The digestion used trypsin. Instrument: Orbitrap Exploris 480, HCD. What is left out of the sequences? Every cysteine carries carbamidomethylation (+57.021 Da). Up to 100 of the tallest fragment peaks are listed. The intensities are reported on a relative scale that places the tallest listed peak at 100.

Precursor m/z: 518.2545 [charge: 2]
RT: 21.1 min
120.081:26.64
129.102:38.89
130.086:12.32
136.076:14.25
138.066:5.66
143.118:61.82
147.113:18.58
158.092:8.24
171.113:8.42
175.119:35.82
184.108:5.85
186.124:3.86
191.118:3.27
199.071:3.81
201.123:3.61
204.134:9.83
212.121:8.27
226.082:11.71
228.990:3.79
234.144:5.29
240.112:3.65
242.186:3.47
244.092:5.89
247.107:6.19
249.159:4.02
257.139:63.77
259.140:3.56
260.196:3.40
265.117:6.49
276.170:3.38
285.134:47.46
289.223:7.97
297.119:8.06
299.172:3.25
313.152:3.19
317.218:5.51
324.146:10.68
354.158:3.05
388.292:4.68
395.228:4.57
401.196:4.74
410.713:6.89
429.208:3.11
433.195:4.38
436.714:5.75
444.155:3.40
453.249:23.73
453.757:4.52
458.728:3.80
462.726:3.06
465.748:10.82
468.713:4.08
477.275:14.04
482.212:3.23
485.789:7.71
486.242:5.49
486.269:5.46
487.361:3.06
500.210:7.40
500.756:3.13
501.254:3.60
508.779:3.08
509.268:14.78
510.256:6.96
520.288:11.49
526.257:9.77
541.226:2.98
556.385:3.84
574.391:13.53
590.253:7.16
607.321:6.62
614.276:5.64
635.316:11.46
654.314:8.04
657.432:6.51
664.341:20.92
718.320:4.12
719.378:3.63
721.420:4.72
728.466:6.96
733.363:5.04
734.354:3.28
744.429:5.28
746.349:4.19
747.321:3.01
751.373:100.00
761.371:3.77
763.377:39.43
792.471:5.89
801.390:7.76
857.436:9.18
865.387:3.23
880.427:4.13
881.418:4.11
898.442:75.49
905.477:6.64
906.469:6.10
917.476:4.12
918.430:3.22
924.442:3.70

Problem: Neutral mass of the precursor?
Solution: 1034.494 Da, found by subtracting 1.00728 from the m/z and multiplying the difference by 2.

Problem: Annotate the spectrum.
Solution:
- y1 +R, 175.119
- y5, 607.321
- y6 +G, 664.341
- y7 +S, 751.373
- y8 +F, 898.442
- b2 +HF, 285.134
- y1-NH3, 158.092
- y2-NH3, 259.140
- y7-H2O, 733.363
- y8-H2O, 880.427
- y8-NH3, 881.418
- b3-H2O, 354.158
- a2, 257.139
- int. SGPA, 313.152
- immonium F, 120.081
- immonium Y, 136.076

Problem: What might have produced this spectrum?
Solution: HFSGPAYTR (99%)

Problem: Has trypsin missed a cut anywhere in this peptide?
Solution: It has none.